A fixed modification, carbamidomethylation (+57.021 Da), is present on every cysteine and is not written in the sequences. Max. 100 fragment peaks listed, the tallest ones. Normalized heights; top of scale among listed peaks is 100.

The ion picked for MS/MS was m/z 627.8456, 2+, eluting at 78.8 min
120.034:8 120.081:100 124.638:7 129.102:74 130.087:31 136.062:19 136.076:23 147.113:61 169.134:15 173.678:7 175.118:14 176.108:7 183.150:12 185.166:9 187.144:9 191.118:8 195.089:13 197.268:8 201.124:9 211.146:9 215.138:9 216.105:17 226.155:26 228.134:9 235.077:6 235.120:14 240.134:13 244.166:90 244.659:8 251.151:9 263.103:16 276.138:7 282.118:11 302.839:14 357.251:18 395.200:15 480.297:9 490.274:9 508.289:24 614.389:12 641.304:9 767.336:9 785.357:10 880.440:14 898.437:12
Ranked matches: {"GAFN[Deamidated]LHGSLLPK": 0.95}
Molecular formula: C58H91N15O16
Share of listed intensity explained: 67%
Protein match: Bifunctional polymyxin resistance protein ArnA (arnA, B4ETL7)
Location: 99-110
Organism: Proteus mirabilis
Precursor neutral mass: 1253.677 Da
Order not fixed by the main ion series: G1-F3, N4-H6, G7-S8
Assigned peaks: immonium F = 120.081, y2 = 244.166, y1-H2O = 129.102, y1 = 147.113, y1-NH3 = 130.087, y2-H2O = 226.155, y3 = 357.251, int(FN[Deamidated]) = 263.103, b9-H2O = 880.440, int(HG) = 195.089, y6 = 614.389, int(LP-CO) = 183.150, b9 = 898.437, int(HGS) = 282.118, b8 = 785.357, int(LP) = 211.146, int(SL) = 201.124, int(LH) = 251.151, y9²⁺ = 490.274, b8-H2O = 767.336, b6 = 641.304, b3 = 276.138

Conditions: The study's record names Candida albicans and Proteus mirabilis HI4320. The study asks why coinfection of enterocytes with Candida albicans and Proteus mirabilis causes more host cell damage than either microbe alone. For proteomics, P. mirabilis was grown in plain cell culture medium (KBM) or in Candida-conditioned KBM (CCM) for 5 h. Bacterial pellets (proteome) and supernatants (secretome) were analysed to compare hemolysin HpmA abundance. The sample: strain: HI4320; medium: KBM cell culture medium; treatment: none (unconditioned medium); time: 5 h. Protein digestion was performed with trypsin. Instrument used: Q Exactive HF.